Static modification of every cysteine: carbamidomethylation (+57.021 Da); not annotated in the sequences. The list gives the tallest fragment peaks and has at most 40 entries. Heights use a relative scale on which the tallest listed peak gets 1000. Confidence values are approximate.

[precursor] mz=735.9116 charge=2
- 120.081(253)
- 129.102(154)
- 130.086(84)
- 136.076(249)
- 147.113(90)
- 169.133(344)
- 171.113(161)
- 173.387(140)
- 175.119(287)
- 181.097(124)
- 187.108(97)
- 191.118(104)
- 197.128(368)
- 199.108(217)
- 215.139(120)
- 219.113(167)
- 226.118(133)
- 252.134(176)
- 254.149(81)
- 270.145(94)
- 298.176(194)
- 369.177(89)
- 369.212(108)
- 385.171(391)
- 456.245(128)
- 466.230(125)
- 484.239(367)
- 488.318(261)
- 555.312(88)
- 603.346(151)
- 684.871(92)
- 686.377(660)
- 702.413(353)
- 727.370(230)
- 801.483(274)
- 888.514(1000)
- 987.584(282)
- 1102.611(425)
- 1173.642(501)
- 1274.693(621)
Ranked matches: {"VPTADVSVVDLTVR": "firm"}
Modifications: none
Precursor mass error: -0.2 ppm
Explained intensity: 80%
Backbone bonds with an ion: 11 of 13
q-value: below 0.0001
Precursor neutral mass: 1469.809 Da
Explained peaks: 169.13 [a2], 171.11 [internal PT-28], 175.12 [y1], 181.10 [internal PT-18], 187.11 [internal VS], 197.13 [b2], 199.11 [internal PT], 215.14 [internal LT], 252.13 [internal PTA-18], 270.15 [internal PTA], 298.18 [b3], 369.21 [b4], 385.17 [internal PTAD], 456.25 [a5], 466.23 [b5-18], 484.24 [b5], 488.32 [y4], 603.35 [y5], 686.38 [y13^2], 702.41 [y6], 801.48 [y7], 888.51 [y8], 987.58 [y9], 1102.61 [y10], 1173.64 [y11], 1274.69 [y12]

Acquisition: Label-free metaproteomics of stool microbes from healthy volunteers and ulcerative colitis patients, run in parallel with 16S rRNA sequencing, to find proteins differing between the groups. A subset of samples was also enriched with a biotinylated fluorophosphonate probe to profile active serine hydrolases. Sample conditions: organism: human gut microbiota; material: fecal microbes (stool). Protease used: trypsin. These are HCD spectra acquired on Orbitrap Fusion.